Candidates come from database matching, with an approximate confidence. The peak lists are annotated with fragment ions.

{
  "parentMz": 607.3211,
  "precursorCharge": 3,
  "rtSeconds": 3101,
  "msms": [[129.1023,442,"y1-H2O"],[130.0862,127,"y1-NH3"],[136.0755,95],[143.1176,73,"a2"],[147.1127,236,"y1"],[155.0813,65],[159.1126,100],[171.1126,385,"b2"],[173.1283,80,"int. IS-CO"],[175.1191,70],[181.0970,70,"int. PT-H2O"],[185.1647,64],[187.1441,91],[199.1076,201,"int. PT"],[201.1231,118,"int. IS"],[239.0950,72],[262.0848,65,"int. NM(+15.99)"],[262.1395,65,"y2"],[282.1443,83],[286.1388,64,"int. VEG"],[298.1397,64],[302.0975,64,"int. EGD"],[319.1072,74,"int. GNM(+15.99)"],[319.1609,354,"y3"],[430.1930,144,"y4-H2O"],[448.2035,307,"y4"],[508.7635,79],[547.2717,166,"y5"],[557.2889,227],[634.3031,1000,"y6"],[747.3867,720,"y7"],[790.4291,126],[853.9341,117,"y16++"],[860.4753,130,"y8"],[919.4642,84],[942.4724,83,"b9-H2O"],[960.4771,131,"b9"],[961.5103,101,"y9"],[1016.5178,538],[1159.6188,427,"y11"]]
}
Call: IGNM(+15.99)TKPTTIISVEGDK
P(correct): 99%
Other contenders: -
Modified residues: oxidation on M4
Molecular formula: C77H134N20O28S
Backbone bonds with an ion: 12 of 16
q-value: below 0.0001
Residues whose order the peaks leave open: N3-K6, P7-T8

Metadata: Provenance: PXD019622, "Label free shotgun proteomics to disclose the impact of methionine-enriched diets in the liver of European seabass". Material from Dicentrarchus labrax was analysed. Proteolytic enzyme: trypsin. Spectra from Q Exactive.